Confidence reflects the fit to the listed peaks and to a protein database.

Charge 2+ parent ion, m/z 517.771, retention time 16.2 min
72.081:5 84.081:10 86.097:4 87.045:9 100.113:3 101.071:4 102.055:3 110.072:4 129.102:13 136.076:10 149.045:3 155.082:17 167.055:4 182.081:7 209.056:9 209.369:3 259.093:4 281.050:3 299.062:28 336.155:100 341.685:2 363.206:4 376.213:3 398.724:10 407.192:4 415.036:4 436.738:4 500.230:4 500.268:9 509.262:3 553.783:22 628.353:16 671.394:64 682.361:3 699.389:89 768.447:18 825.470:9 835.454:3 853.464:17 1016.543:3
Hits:
* GRKTGQAPGY [0.90]
Mods: none
Monoisotopic mass: 1033.5305 Da
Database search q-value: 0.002
Species: Homo sapiens
Observed mass: 1033.527 Da
Residues the ladder does not order: G1-Q6
Interpreted peaks: 84.081 [immonium K-NH3] | 101.071 [immonium Q] | 136.076 [immonium Y] | 155.082 [int(PG)] | 182.081 [y1] | 336.155 [y3] | 341.685 [b7-NH3++] | 398.724 [b8++] | 407.192 [y4] | 509.262 [parent-NH3++] | 628.353 [b6] | 671.394 [a7] | 682.361 [b7-NH3] | 699.389 [b7] | 825.470 [a9] | 835.454 [b9-H2O] | 853.464 [b9]

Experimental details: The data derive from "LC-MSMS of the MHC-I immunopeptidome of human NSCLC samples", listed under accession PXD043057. Sample origin: Homo sapiens. The peptides were not produced by a protease digestion step. Data acquired on orbitrap.